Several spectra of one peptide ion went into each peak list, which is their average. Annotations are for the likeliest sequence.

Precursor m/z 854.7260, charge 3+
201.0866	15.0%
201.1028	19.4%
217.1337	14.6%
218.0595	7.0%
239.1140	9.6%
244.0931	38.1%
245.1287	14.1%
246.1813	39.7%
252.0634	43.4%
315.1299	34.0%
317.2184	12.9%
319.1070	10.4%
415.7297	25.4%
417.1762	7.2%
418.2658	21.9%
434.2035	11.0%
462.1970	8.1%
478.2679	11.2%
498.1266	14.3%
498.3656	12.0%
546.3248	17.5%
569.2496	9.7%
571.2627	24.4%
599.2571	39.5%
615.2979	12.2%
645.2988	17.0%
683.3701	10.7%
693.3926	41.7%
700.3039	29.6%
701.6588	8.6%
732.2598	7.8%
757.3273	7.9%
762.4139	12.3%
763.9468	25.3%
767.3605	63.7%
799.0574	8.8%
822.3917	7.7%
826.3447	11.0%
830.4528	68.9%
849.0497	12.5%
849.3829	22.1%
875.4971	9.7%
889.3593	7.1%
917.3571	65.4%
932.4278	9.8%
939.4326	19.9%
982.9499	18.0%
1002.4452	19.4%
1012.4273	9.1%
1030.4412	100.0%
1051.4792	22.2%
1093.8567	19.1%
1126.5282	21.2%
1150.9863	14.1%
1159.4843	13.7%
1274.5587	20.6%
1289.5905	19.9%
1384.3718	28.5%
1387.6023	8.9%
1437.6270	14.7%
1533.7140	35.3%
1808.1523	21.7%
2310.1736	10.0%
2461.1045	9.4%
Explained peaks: 244.0931 b3, 315.1299 b4, 462.1970 b5, 599.2571 b6, 700.3039 b7, 757.3273 b8, 917.3571 b9, 1030.4412 b10, 1274.5587 b12, 1437.6270 b13, 762.4139 y7-H3PO4, 1012.4273 b10-H2O, 434.2035 a5, 571.2627 a6, 889.3593 a9, 1002.4452 a10, 849.0497 p-NH3+++, 319.1070 int TGC[Carbamidomethyl], 849.3829 p-NH3+++ 13C
Top hit: GGEAFHTGC[Carbamidomethyl]IPFYKHFQT[Phospho]AVKS [high, 95%]
PTMs: carbamidomethylation on C9 and phosphorylation on T18; Monoisotopic mass: 2561.1563 Da; Explained intensity: 36%; Protein: Ribonucleoside-diphosphate reductase 1 subunit alpha (nrdA, P00452); Position in protein: 270-291; Order taken from the database: G1-E3, P11-F12, K14-S22

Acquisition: Sample species: Escherichia coli. Method used for fragmentation: HCD.